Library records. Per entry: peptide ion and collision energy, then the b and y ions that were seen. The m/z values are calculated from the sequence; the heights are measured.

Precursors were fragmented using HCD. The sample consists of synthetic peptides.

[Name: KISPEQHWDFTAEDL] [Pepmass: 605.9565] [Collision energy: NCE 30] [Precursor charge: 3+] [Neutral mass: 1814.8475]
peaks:
Mz=132.10 | h=1000 | annotation=y1; Mz=242.19 | h=168 | annotation=b2; Mz=247.13 | h=964 | annotation=y2; Mz=329.22 | h=150 | annotation=b3
Mz=376.17 | h=48 | annotation=y3; Mz=410.72 | h=21 | annotation=b7++; Mz=503.76 | h=39 | annotation=b8++; Mz=555.31 | h=56 | annotation=b5
Mz=561.27 | h=460 | annotation=b9++; Mz=634.81 | h=313 | annotation=b10++; Mz=685.33 | h=541 | annotation=b11++; Mz=720.85 | h=618 | annotation=b12++
Mz=785.37 | h=445 | annotation=b13++; Mz=820.43 | h=192 | annotation=b7; Mz=842.88 | h=679 | annotation=b14++; Mz=1006.51 | h=49 | annotation=b8
Mz=1121.54 | h=76 | annotation=b9; Mz=1268.61 | h=31 | annotation=b10

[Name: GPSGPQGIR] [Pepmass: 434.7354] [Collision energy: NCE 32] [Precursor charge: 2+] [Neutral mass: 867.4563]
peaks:
Mz=155.08 | h=329 | annotation=b2; Mz=175.12 | h=145 | annotation=y1; Mz=242.11 | h=119 | annotation=b3; Mz=285.67 | h=182 | annotation=y5++
Mz=288.20 | h=19 | annotation=y2; Mz=299.14 | h=51 | annotation=b4; Mz=314.18 | h=47 | annotation=y6++; Mz=345.22 | h=192 | annotation=y3
Mz=357.70 | h=14 | annotation=y7++; Mz=406.22 | h=185 | annotation=y8++; Mz=473.28 | h=141 | annotation=y4; Mz=524.25 | h=6 | annotation=b6
Mz=570.34 | h=469 | annotation=y5; Mz=627.36 | h=602 | annotation=y6; Mz=694.35 | h=4 | annotation=b8; Mz=714.39 | h=1000 | annotation=y7

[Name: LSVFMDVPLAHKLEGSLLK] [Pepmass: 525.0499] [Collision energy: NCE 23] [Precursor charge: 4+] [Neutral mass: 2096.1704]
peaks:
Mz=147.11 | h=16 | annotation=y1; Mz=187.14 | h=6 | annotation=y3++; Mz=201.12 | h=259 | annotation=b2; Mz=260.20 | h=7 | annotation=y2
Mz=300.19 | h=35 | annotation=b3; Mz=365.89 | h=6 | annotation=y10+++; Mz=435.93 | h=809 | annotation=y12+++; Mz=444.28 | h=10 | annotation=y8++
Mz=447.26 | h=46 | annotation=b4; Mz=468.96 | h=278 | annotation=y13+++; Mz=507.30 | h=35 | annotation=y14+++; Mz=512.81 | h=45 | annotation=y9++
Mz=517.33 | h=9 | annotation=y5; Mz=548.33 | h=102 | annotation=y10++; Mz=550.98 | h=178 | annotation=y15+++; Mz=578.30 | h=17 | annotation=b5
Mz=600.00 | h=576 | annotation=y16+++; Mz=604.87 | h=104 | annotation=y11++; Mz=633.03 | h=433 | annotation=y17+++; Mz=646.38 | h=9 | annotation=y6
Mz=653.40 | h=1000 | annotation=y12++; Mz=662.04 | h=223 | annotation=y18+++; Mz=693.33 | h=257 | annotation=b6; Mz=702.93 | h=76 | annotation=y13++
Mz=759.46 | h=11 | annotation=y7; Mz=760.45 | h=224 | annotation=y14++; Mz=792.40 | h=30 | annotation=b7; Mz=825.97 | h=225 | annotation=y15++
Mz=887.56 | h=6 | annotation=y8; Mz=899.50 | h=142 | annotation=y16++

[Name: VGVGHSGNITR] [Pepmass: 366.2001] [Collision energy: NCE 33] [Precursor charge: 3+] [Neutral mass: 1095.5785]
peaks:
Mz=157.10 | h=168 | annotation=b2; Mz=175.12 | h=271 | annotation=y1; Mz=256.17 | h=35 | annotation=b3; Mz=276.17 | h=64 | annotation=y2
Mz=392.71 | h=391 | annotation=y7++; Mz=421.22 | h=313 | annotation=y8++; Mz=461.74 | h=44 | annotation=b10++; Mz=470.75 | h=64 | annotation=y9++
Mz=499.26 | h=327 | annotation=y10++; Mz=503.29 | h=59 | annotation=y4; Mz=560.32 | h=382 | annotation=y5; Mz=647.35 | h=1000 | annotation=y6
Mz=784.41 | h=105 | annotation=y7; Mz=841.43 | h=209 | annotation=y8

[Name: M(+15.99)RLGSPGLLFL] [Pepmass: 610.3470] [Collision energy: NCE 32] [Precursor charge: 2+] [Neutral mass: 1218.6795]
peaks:
Mz=132.10 | h=41 | annotation=y1; Mz=279.17 | h=683 | annotation=y2; Mz=304.14 | h=16 | annotation=b2; Mz=329.67 | h=4 | annotation=b6++
Mz=358.18 | h=63 | annotation=b7++; Mz=392.25 | h=24 | annotation=y3; Mz=414.72 | h=309 | annotation=b8++; Mz=417.23 | h=11 | annotation=b3
Mz=471.27 | h=219 | annotation=b9++; Mz=474.25 | h=28 | annotation=b4; Mz=544.80 | h=43 | annotation=b10++; Mz=561.28 | h=129 | annotation=b5
Mz=659.41 | h=50 | annotation=y6; Mz=715.36 | h=300 | annotation=b7; Mz=828.44 | h=964 | annotation=b8; Mz=941.52 | h=1000 | annotation=b9
Mz=1088.59 | h=52 | annotation=b10

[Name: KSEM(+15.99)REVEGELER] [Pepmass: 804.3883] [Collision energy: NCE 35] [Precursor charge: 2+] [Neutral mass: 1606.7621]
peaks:
Mz=175.12 | h=1000 | annotation=y1; Mz=304.16 | h=48 | annotation=y2; Mz=417.25 | h=302 | annotation=y3; Mz=558.79 | h=116 | annotation=y9++
Mz=596.27 | h=60 | annotation=b10++; Mz=603.31 | h=430 | annotation=y5; Mz=632.30 | h=224 | annotation=y10++; Mz=732.35 | h=173 | annotation=y6
Mz=831.42 | h=161 | annotation=y7; Mz=960.46 | h=240 | annotation=y8

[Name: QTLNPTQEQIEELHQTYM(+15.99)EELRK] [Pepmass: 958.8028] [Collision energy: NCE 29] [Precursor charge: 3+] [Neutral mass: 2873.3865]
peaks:
Mz=230.11 | h=712 | annotation=b2; Mz=457.24 | h=235 | annotation=b4; Mz=675.83 | h=139 | annotation=y10++; Mz=861.41 | h=147 | annotation=y13++
Mz=984.48 | h=166 | annotation=y7; Mz=1046.50 | h=231 | annotation=y16++; Mz=1085.53 | h=424 | annotation=y8; Mz=1110.53 | h=143 | annotation=y17++
Mz=1161.06 | h=169 | annotation=y18++; Mz=1209.58 | h=1000 | annotation=y19++; Mz=1266.61 | h=259 | annotation=y20++; Mz=1350.65 | h=203 | annotation=y10

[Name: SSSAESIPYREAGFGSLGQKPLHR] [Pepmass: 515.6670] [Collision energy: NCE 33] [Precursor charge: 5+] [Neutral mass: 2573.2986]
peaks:
Mz=175.07 | h=71 | annotation=b2; Mz=175.12 | h=143 | annotation=y1; Mz=261.66 | h=34 | annotation=y4++; Mz=312.18 | h=25 | annotation=y2
Mz=316.86 | h=15 | annotation=y8+++; Mz=325.71 | h=43 | annotation=y5++; Mz=333.14 | h=26 | annotation=b4; Mz=389.74 | h=12 | annotation=y6++
Mz=418.25 | h=180 | annotation=y7++; Mz=425.26 | h=17 | annotation=y3; Mz=462.18 | h=37 | annotation=b5; Mz=474.79 | h=78 | annotation=y8++
Mz=518.31 | h=39 | annotation=y9++; Mz=522.31 | h=571 | annotation=y4; Mz=539.76 | h=13 | annotation=b10++; Mz=546.82 | h=130 | annotation=y10++
Mz=549.22 | h=71 | annotation=b6; Mz=551.64 | h=17 | annotation=y15+++; Mz=605.99 | h=98 | annotation=y16+++; Mz=620.35 | h=29 | annotation=y11++
Mz=638.34 | h=1000 | annotation=y17+++; Mz=648.86 | h=28 | annotation=y12++; Mz=650.41 | h=91 | annotation=y5; Mz=676.04 | h=25 | annotation=y18+++
Mz=705.05 | h=34 | annotation=y19+++; Mz=748.06 | h=30 | annotation=y20+++; Mz=778.47 | h=33 | annotation=y6; Mz=835.49 | h=112 | annotation=y7
Mz=957.01 | h=23 | annotation=y17++; Mz=1078.52 | h=28 | annotation=b10

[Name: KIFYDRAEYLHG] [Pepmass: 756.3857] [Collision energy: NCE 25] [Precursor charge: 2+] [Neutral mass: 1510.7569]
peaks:
Mz=213.10 | h=687 | annotation=y2; Mz=242.19 | h=51 | annotation=b2; Mz=326.18 | h=90 | annotation=y3; Mz=489.25 | h=77 | annotation=y4
Mz=593.80 | h=52 | annotation=b9++; Mz=635.80 | h=158 | annotation=y10++; Mz=650.34 | h=147 | annotation=b10++; Mz=667.34 | h=61 | annotation=b5
Mz=692.34 | h=215 | annotation=y11++; Mz=718.87 | h=1000 | annotation=b11++; Mz=823.45 | h=26 | annotation=b6; Mz=845.43 | h=96 | annotation=y7
Mz=960.45 | h=30 | annotation=y8; Mz=1023.53 | h=79 | annotation=b8; Mz=1123.52 | h=56 | annotation=y9; Mz=1186.59 | h=97 | annotation=b9
Mz=1270.59 | h=142 | annotation=y10; Mz=1299.67 | h=378 | annotation=b10; Mz=1383.67 | h=32 | annotation=y11

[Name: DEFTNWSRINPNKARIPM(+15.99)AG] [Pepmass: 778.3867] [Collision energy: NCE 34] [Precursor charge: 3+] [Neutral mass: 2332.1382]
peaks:
Mz=147.08 | h=71 | annotation=y2; Mz=245.08 | h=1000 | annotation=b2; Mz=294.11 | h=34 | annotation=y3; Mz=391.16 | h=183 | annotation=y4
Mz=392.15 | h=148 | annotation=b3; Mz=430.24 | h=23 | annotation=y8++; Mz=493.19 | h=58 | annotation=b4; Mz=518.73 | h=15 | annotation=b8++
Mz=535.79 | h=102 | annotation=y10++; Mz=660.35 | h=49 | annotation=y6; Mz=680.82 | h=13 | annotation=b11++; Mz=727.41 | h=59 | annotation=y13++
Mz=731.39 | h=182 | annotation=y7; Mz=770.92 | h=164 | annotation=y14++; Mz=859.48 | h=81 | annotation=y8; Mz=863.96 | h=137 | annotation=y15++
Mz=915.46 | h=71 | annotation=b15++; Mz=920.98 | h=202 | annotation=y16++; Mz=971.51 | h=226 | annotation=y17++; Mz=972.00 | h=242 | annotation=b16++
Mz=973.52 | h=41 | annotation=y9; Mz=1020.52 | h=28 | annotation=b17++; Mz=1036.45 | h=53 | annotation=b8; Mz=1045.04 | h=74 | annotation=y18++
Mz=1070.58 | h=72 | annotation=y10; Mz=1149.53 | h=23 | annotation=b9; Mz=1263.58 | h=67 | annotation=b10

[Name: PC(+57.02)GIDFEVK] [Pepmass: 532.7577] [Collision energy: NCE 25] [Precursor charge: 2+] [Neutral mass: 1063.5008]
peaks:
Mz=147.11 | h=261 | annotation=y1; Mz=246.18 | h=555 | annotation=y2; Mz=258.09 | h=572 | annotation=b2; Mz=315.11 | h=101 | annotation=b3
Mz=375.22 | h=36 | annotation=y3; Mz=428.20 | h=138 | annotation=b4; Mz=484.23 | h=236 | annotation=y8++; Mz=522.29 | h=371 | annotation=y4
Mz=543.22 | h=394 | annotation=b5; Mz=637.32 | h=154 | annotation=y5; Mz=690.29 | h=66 | annotation=b6; Mz=750.40 | h=66 | annotation=y6
Mz=807.42 | h=1000 | annotation=y7; Mz=819.33 | h=443 | annotation=b7; Mz=918.40 | h=143 | annotation=b8; Mz=967.46 | h=732 | annotation=y8

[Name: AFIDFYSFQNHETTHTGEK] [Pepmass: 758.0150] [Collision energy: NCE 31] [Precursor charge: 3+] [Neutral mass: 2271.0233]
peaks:
Mz=147.11 | h=152 | annotation=y1; Mz=219.11 | h=1000 | annotation=b2; Mz=332.20 | h=60 | annotation=b3; Mz=333.18 | h=191 | annotation=y3
Mz=434.22 | h=342 | annotation=y4; Mz=447.22 | h=59 | annotation=b4; Mz=571.28 | h=185 | annotation=y5; Mz=577.27 | h=36 | annotation=y10++
Mz=641.29 | h=64 | annotation=y11++; Mz=672.33 | h=49 | annotation=y6; Mz=714.83 | h=317 | annotation=y12++; Mz=758.34 | h=912 | annotation=y13++
Mz=773.38 | h=209 | annotation=y7; Mz=839.88 | h=712 | annotation=y14++; Mz=902.42 | h=209 | annotation=y8; Mz=913.41 | h=621 | annotation=y15++
Mz=970.92 | h=931 | annotation=y16++; Mz=1027.47 | h=453 | annotation=y17++; Mz=1039.48 | h=279 | annotation=y9; Mz=1153.52 | h=257 | annotation=y10
Mz=1281.58 | h=151 | annotation=y11; Mz=1428.65 | h=50 | annotation=y12; Mz=1515.68 | h=125 | annotation=y13

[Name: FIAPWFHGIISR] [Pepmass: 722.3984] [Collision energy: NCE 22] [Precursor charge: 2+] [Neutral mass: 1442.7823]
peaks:
Mz=175.12 | h=21 | annotation=y1; Mz=261.16 | h=136 | annotation=b2; Mz=262.15 | h=19 | annotation=y2; Mz=332.20 | h=113 | annotation=b3
Mz=375.24 | h=22 | annotation=y3; Mz=508.28 | h=6 | annotation=y8++; Mz=545.34 | h=53 | annotation=y5; Mz=556.80 | h=1000 | annotation=y9++
Mz=592.32 | h=646 | annotation=y10++; Mz=615.33 | h=24 | annotation=b5; Mz=648.86 | h=24 | annotation=y11++; Mz=682.40 | h=94 | annotation=y6
Mz=762.40 | h=33 | annotation=b6; Mz=829.47 | h=56 | annotation=y7; Mz=899.46 | h=22 | annotation=b7; Mz=1015.55 | h=21 | annotation=y8
Mz=1069.56 | h=16 | annotation=b9; Mz=1112.60 | h=205 | annotation=y9; Mz=1182.65 | h=10 | annotation=b10; Mz=1183.64 | h=76 | annotation=y10